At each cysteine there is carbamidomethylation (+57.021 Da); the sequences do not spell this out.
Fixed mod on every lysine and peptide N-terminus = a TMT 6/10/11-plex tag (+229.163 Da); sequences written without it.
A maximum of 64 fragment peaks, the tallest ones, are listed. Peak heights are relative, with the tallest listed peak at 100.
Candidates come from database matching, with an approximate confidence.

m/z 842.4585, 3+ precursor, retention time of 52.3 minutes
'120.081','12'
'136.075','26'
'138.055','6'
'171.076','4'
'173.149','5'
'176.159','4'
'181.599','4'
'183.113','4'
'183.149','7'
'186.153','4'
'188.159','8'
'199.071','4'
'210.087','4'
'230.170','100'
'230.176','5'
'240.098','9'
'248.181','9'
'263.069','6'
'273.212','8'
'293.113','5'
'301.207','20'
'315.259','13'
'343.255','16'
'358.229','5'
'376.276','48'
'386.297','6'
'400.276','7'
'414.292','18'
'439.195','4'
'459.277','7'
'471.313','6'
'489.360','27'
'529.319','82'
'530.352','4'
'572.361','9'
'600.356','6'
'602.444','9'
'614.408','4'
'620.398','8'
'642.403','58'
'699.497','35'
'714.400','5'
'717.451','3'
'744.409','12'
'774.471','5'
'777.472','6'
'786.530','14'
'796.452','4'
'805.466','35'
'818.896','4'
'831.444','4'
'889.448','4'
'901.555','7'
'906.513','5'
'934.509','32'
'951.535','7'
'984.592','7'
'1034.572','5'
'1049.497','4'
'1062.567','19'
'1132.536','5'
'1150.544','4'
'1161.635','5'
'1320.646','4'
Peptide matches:
1. AIDIYEQVGTSAM[+15.9949]DSPLLK - 99%
Elemental formula: C106[13C]8H187N23[15N]2O36S; Calculated mass: 2524.3500 Da; Precursor error: +1.4 ppm; Bond coverage: 14 of 18; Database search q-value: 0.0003; Protein: Alpha-soluble NSF attachment protein (Napa, P54921); Location: 181-199; Organism: Rattus norvegicus; Residues whose order the peaks leave open: G9-M13
Matched peaks: 136.08 = imm(Y); 230.17 = cleaved tag; 263.07 = internal-M[+15.9949]D; 273.21 = a1; 293.11 = internal-YE; 301.21 = b1; 376.28 = y1; 386.30 = a2; 414.29 = b2; 489.36 = y2; 529.32 = b3; 602.44 = y3; 614.41 = a4; 642.40 = b4; 699.50 = y4; 777.47 = a5; 786.53 = y5; 805.47 = b5; 901.56 = y6; 906.51 = a6; 934.51 = b6; 984.59 = y7-CH4SO; 1034.57 = a7; 1062.57 = b7; 1161.64 = b8

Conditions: This sample is of Rattus norvegicus origin. The sample: material: whole brain. The peptides result from digestion with trypsin. Instrument and fragmentation method: Orbitrap Fusion, HCD.